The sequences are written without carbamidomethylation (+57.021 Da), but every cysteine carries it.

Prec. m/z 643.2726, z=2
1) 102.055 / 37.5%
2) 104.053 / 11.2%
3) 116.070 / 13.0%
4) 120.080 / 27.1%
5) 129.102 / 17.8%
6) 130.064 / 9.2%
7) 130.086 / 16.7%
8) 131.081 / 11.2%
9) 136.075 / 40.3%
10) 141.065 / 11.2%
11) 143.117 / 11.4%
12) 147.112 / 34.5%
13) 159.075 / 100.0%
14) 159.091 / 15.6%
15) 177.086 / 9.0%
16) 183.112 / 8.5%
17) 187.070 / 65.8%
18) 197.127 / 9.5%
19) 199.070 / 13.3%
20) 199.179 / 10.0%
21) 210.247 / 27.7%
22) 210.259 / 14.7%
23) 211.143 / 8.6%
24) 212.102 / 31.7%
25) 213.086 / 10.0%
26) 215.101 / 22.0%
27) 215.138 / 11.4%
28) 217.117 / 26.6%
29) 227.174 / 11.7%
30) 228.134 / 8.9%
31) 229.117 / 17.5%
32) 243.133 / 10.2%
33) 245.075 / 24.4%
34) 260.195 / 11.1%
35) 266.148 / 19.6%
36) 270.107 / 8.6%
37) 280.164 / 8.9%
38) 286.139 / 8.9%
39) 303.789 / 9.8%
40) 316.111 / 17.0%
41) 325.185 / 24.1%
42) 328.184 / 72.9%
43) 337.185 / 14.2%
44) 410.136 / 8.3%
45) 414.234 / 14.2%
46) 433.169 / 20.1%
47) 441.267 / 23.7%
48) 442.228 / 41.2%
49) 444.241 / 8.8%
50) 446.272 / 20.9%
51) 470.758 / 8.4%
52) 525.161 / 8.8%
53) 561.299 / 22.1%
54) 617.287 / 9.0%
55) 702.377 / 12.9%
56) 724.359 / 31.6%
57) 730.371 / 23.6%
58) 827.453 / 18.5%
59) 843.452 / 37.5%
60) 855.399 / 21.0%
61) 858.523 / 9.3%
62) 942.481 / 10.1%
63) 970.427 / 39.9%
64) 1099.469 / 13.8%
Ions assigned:
mz,ion
147.112,y1
260.195,y2
446.272,y3
561.299,y4
724.359,y5
855.399,y6
970.427,y7
1099.469,y8
187.070,b2
316.111,b3
129.102,y1-H2O
130.086,y1-NH3
159.075,a2
410.136,int DMY
525.161,int DMYD
102.055,imm. E
104.053,imm. M
136.075,imm. Y
159.091,imm. W
Peptide matches:
  DAEDMYDWLK - confident
Modifications: none
Formula: C57H80N12O20S
Calculated mass: 1284.5333 Da
Protein match: Spectrin beta chain (LOC116290061, A0A6P8HCV3)
Location: 1328-1337
Precursor neutral mass: 1284.531 Da
Termini: one end was not made by the enzyme
Order not fixed by the main ion series: D1-A2

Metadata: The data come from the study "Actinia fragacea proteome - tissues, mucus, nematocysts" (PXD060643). Sample origin: Actinia fragacea. Cleavage enzyme: trypsin. The measurements used Q Exactive HF as the mass spectrometer and HCD for fragmentation.